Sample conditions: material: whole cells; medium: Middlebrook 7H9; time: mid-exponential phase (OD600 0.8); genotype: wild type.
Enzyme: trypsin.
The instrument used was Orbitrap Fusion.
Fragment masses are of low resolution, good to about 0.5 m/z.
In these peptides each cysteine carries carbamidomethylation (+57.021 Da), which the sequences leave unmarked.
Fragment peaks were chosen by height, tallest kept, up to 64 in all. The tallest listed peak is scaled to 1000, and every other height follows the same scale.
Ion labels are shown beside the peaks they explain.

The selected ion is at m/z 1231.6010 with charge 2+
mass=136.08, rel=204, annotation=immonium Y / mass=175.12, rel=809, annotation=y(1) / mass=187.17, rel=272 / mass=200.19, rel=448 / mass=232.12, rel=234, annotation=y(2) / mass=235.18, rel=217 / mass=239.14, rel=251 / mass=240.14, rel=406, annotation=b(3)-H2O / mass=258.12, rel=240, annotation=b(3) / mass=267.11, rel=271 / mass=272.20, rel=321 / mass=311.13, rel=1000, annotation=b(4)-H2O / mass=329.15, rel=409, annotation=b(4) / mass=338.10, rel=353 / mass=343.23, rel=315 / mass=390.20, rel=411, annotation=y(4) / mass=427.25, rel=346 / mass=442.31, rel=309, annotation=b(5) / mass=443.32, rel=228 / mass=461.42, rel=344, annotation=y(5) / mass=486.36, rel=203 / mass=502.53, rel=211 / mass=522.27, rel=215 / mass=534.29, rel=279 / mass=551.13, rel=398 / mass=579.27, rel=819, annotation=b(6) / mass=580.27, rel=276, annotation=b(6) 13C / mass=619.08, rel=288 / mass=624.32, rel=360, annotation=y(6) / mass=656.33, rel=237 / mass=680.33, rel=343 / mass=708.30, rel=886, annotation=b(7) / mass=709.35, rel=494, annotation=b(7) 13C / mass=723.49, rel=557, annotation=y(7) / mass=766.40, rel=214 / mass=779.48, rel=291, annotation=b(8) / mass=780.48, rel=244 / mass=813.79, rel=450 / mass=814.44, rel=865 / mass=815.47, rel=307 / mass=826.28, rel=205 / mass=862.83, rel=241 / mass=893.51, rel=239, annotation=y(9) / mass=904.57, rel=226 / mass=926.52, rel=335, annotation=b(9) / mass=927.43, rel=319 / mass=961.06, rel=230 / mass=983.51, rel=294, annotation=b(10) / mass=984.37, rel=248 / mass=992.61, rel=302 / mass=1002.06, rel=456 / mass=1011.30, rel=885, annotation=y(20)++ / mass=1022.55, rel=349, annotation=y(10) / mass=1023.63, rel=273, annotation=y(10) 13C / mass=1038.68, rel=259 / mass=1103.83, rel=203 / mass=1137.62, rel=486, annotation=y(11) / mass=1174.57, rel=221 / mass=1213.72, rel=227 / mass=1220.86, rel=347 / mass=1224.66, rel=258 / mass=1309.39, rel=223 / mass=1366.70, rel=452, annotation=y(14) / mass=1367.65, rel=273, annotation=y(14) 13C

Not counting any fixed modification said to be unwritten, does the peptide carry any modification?
Nope.

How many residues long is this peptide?
Peptide length = 25 residues.

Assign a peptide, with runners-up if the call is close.
AVSALHEAFGLGGDDEAVVYAGTGR (confident)